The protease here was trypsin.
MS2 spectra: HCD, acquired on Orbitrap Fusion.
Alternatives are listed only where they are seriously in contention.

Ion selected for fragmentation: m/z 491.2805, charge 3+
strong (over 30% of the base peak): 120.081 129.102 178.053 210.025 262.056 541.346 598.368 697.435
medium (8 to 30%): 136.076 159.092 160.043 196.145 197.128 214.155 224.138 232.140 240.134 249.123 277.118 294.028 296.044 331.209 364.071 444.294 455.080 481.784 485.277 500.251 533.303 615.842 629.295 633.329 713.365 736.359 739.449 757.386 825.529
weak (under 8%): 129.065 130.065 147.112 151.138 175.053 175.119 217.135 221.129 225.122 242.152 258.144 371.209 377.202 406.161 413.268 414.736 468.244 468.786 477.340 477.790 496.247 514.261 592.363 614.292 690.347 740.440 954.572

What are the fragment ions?
y1 +R = 175.119 | y2 +G = 232.140 | y3 +V = 331.209 | y4 +L = 444.294 | y5 +P = 541.346 | y6 +G = 598.368 | y7 +V = 697.435 | y8 +K = 825.529 | y8++ = 413.268 | y9 +E = 954.572 | y9++ = 477.790 | y11++ +FE = 615.842 | b2 +QI = 242.152 | y9-H2O++ = 468.786 | y10-H2O++ = 533.303 | b2-H2O = 224.138 | b2-NH3 = 225.122 | b3-H2O = 371.209 | b4-H2O = 500.251 | b5-H2O = 629.295 | b6-H2O = 757.386 | a2 = 214.155 | parent-H2O+++ = 485.277 | int EK-H2O = 240.134 | int FE-CO = 249.123 | int EK = 258.144 | int FE = 277.118 | int FEE = 406.161 | immonium F = 120.081

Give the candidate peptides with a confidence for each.
QIFEEKVGPLVGR [99%]

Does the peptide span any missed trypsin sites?
Yes: after K6 (1 in all).

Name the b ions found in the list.
b2.

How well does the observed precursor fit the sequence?
Computed m/z 491.2804, giving +0.1 ppm error.